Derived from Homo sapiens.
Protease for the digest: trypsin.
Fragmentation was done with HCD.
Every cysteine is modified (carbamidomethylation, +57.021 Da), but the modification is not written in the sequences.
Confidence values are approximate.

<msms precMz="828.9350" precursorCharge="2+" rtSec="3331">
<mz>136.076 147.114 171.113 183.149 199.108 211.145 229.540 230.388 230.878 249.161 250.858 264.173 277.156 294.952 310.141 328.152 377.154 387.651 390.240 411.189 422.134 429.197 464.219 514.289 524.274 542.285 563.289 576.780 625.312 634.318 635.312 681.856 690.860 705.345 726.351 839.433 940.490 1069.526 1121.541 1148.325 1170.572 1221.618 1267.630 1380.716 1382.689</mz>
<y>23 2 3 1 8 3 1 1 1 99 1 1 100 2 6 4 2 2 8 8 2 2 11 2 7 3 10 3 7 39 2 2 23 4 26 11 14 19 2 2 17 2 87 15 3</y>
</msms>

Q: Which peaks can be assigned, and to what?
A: 277.156 (b2); 249.161 (a2); 1267.630 (y11); 634.318 (y11++); 726.351 (y6); 690.860 (y12++); 136.076 (immonium Y); 1069.526 (y9); 1170.572 (y10); 1380.716 (y12); 940.490 (y8); 464.219 (y4); 839.433 (y7); 563.289 (y5); 199.108 (PT internal); 390.240 (b3); 625.312 (y11-H2O++); 310.141 (PTE-H2O internal); 328.152 (PTE internal); 705.345 (PTETIY internal); 211.145 (LP internal); 171.113 (PT-CO internal); 542.285 (PTETI internal); 576.780 (y10-H2O++); 147.114 (y1); 429.197 (PTET internal); 681.856 (y12-H2O++); 183.149 (LP-CO internal)

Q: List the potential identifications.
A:
* YILPTETIYVGEMK (99%)

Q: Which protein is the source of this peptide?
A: MORN repeat-containing protein 5 (MORN5, Q5VZ52), residues 23 to 36.